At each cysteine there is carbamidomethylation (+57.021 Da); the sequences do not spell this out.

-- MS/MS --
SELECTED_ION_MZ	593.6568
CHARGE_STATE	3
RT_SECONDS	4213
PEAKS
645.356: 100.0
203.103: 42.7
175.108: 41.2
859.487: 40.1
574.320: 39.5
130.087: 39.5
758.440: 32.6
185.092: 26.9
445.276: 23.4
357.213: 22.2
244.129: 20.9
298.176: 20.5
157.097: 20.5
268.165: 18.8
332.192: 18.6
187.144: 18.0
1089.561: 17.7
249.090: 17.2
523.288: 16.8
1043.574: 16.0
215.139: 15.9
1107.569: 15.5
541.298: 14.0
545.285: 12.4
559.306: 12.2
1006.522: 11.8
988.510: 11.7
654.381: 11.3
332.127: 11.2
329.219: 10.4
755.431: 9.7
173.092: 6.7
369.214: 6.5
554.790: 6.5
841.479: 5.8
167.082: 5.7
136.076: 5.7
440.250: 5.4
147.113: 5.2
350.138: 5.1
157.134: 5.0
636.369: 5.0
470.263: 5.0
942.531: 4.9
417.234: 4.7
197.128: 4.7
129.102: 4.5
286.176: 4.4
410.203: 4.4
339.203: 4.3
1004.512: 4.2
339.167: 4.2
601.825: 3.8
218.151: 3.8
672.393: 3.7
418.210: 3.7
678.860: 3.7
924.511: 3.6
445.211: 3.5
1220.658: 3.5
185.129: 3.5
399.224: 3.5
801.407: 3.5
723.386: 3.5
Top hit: TTLTAAITM[Oxidation]TLAELGGAK, secure, 99%
PTMs: oxidation on M9
Chemical formula: C76H135N19O27S
Calculated mass: 1777.9496 Da
Matched intensity: 86%
Observed mass: 1777.949 Da
Peaks accounted for: 129.10 [y1-H2O], 130.09 [y1-NH3], 147.11 [y1], 157.13 [internal AI-CO], 173.09 [internal TA], 175.11 [a2], 185.09 [b2-H2O], 185.13 [internal AI], 187.14 [internal TL-CO], 197.13 [internal TL-H2O], 203.10 [b2], 215.14 [internal TL], 218.15 [y2], 244.13 [internal TAA], 249.09 [internal TM[Oxidation]], 268.17 [internal LTA-H2O], 286.18 [internal LTA], 298.18 [b3-H2O], 332.13 [internal TM[Oxidation]T-H2O], 332.19 [y4], 350.14 [internal TM[Oxidation]T], 357.21 [internal LTAA], 399.22 [b4-H2O], 417.23 [b4], 445.28 [y5], 470.26 [b5-H2O], 541.30 [b6-H2O], 545.29 [y11-H2O 2+], 559.31 [b6], 574.32 [y6], 601.83 [y12-H2O 2+], 645.36 [y7], 654.38 [b7-H2O], 672.39 [b7], 723.39 [y15-H2O 2+], 755.43 [b8-H2O], 758.44 [y8], 841.48 [y9-H2O], 859.49 [y9], 988.51 [y10-H2O], 1006.52 [y10], 1043.57 [y11-CH4SO], 1089.56 [y11-H2O], 1107.57 [y11], 1220.66 [y12]

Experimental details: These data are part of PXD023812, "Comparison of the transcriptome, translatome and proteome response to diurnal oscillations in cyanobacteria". The sample derives from Synechocystis sp. PCC 6803 substr. GT-I. Sample details: strain: PCC 6803 substrain GT-I; material: cells; medium: BG-11; setting: turbidostat photobioreactor, artificial day-night light regime, 7% CO2. Enzymatic digestion was performed using trypsin. Instrument used: Q Exactive HF. Fragmentation used: HCD.